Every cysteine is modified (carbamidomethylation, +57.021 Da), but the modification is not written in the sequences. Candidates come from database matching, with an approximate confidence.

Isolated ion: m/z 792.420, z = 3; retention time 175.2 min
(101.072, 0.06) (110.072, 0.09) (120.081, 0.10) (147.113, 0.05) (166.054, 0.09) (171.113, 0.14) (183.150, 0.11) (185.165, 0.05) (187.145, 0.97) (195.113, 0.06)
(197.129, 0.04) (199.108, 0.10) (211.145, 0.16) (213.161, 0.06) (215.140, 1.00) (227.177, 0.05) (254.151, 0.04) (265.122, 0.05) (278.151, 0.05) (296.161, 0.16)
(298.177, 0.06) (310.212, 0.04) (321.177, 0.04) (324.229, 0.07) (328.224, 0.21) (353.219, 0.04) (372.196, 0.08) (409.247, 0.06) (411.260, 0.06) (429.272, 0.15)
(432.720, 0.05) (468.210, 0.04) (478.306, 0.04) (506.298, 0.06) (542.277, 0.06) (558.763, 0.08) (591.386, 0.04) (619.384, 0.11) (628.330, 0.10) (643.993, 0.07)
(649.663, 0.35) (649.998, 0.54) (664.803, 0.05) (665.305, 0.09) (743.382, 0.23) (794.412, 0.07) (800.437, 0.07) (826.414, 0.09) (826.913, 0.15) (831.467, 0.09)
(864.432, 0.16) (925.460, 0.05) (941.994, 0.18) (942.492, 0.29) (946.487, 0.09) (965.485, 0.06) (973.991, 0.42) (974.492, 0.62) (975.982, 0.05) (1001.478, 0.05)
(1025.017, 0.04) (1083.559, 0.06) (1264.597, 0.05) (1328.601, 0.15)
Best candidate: TIITPPTPIIPDDHPLWM(ox)SSK, 99%
Formula: C109H171N25O32S; Theoretical neutral mass: 2374.2243 Da; Intensity explained: 72%; Backbone bonds with an ion: 11 of 20; Protein: Glycine amidinotransferase, mitochondrial (GATM, P50440); Species: Homo sapiens; Precursor neutral mass: 2374.238 Da; Stretches of unproven order: T1-I2, P6-T7, P8-I10, P11-D12, D13-H14, P15-W17
What each peak is: 110.072 imm. H, 147.113 y1, 171.113 internal TP-CO, 183.150 internal PI-CO, 187.145 a2, 195.113 internal PP, 197.129 b2-H2O, 199.108 internal TP, 211.145 internal PI, 215.140 b2, 227.177 internal II, 278.151 internal TPP-H2O, 296.161 internal TPP, 310.212 b3-H2O, 321.177 y3, 324.229 internal PII, 328.224 b3, 409.247 internal ITPP, 411.260 b4-H2O, 429.272 b4, 432.720 y7++, 468.210 y4, 506.298 internal PPTPI, 558.763 y9++, 619.384 internal PPTPII, 664.803 y11++, 794.412 y14-CH4SO++, 800.437 y7-CH4SO, 826.414 y14++, 826.913 y14++ 13C, 864.432 y7, 925.460 y16++, 941.994 y17-CH4SO++, 942.492 y17-CH4SO++ 13C, 965.485 y17-NH3++, 973.991 y17++, 974.492 y17++ 13C, 1264.597 y11-CH4SO, 1328.601 y11

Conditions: The sample is from Homo sapiens. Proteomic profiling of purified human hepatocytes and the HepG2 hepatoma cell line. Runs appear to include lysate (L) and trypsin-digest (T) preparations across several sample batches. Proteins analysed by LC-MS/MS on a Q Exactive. Experimental condition: method: Q Exactive, LC-MS/MS. Acquired with HCD fragmentation.